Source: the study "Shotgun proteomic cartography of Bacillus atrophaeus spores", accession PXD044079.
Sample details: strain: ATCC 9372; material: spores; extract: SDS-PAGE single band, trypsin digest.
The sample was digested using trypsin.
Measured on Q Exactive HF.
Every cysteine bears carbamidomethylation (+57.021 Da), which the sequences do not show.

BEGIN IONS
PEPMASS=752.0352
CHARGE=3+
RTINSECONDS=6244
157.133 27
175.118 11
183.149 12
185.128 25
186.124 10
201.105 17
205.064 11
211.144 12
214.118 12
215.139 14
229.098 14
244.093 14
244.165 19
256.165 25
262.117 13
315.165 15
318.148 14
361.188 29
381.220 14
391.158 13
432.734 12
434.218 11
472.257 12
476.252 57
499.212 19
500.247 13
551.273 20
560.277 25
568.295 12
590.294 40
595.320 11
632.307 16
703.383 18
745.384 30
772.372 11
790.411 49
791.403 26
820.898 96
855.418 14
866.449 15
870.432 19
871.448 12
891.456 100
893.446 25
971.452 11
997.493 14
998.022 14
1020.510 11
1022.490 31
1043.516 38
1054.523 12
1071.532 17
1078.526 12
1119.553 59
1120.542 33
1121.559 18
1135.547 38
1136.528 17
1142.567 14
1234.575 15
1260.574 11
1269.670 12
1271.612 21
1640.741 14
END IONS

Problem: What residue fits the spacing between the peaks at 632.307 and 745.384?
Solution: The gap amounts to 113.077; the matching residue is leucine or isoleucine (L/I) at residue mass 113.084.

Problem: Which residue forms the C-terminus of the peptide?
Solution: It is lysine (K).

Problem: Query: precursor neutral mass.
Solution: 2253.084 Da, obtained as 3 × (m/z − 1.00728).

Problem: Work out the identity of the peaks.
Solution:
- y(8), 891.46
- y(10), 1119.55
- y(4), 476.25
- y(7), 790.41
- y(5), 590.29
- b(10), 1135.55
- y(9), 1022.49
- b(7), 745.38
- y(3)-H2O, 361.19
- y(10)++, 560.28
- y(10)-H2O++, 551.27
- y(6), 703.38
- PM-CO internal, 201.11
- b(6), 632.31
- b(3), 315.17
- y(11), 1234.58
- PM internal, 229.10
- IGM[+15.9949] internal, 318.15
- QD internal, 244.09
- FQD internal, 391.16
- b(9), 1020.51
- GM[+15.9949] internal, 205.06
- b(2), 186.12

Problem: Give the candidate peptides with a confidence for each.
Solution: GKEIGM[+15.9949]IFQDPMTSLNPTMK
ID confidence: very strong, 99%
Looks chimeric with: GVVNFVPGSGAEVGDYLVDHPK, 3+, precursor 752.72. Ions: y(2) 244.17, b(3) 256.17, y(3) 381.22, y(5) 595.32, y(9) 1043.52